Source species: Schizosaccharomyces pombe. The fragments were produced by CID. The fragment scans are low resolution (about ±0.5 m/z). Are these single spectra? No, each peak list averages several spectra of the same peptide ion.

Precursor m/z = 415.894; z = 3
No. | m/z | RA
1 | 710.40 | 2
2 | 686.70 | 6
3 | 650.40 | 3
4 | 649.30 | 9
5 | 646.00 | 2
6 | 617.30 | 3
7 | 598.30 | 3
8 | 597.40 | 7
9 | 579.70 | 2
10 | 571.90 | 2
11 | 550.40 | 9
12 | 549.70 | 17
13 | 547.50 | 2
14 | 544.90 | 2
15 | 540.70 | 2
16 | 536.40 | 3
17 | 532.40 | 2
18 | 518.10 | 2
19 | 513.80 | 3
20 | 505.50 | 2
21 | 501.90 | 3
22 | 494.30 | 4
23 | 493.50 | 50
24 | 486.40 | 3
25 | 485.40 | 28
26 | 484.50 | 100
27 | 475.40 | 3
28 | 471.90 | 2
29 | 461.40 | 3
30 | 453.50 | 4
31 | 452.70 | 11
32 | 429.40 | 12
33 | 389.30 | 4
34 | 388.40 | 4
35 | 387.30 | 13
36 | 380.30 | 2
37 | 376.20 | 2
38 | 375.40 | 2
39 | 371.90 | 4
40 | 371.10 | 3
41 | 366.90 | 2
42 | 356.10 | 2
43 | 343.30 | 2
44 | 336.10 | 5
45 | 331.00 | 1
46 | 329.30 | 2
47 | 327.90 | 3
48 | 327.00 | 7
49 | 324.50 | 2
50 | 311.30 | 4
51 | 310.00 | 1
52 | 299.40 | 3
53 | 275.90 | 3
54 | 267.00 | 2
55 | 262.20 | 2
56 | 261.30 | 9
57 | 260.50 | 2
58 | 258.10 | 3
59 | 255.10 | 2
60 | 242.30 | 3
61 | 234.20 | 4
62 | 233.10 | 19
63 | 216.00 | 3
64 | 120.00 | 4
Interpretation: FLQM(+15.99)ILAHEK
Confidence: secure
Modifications: oxidation on M4; Bond coverage: 6 of 9; Source protein: Uncharacterized protein C14G10.02 (SPCC14G10.02, O74415); Protein positions: 1179-1188; Protein's organism: Schizosaccharomyces pombe; Order not shown by the fragments: A7-K10
Fragment matches: 233.10 a2, 261.30 b2, 299.40 y5++, 389.30 b3, 429.40 y7++, 484.50 y4, 485.40 y4 iso1, 493.50 y8++, 536.40 b4, 549.70 y9++, 597.40 y5, 598.30 y5 iso1, 649.30 b5, 650.40 b5 iso1, 710.40 y6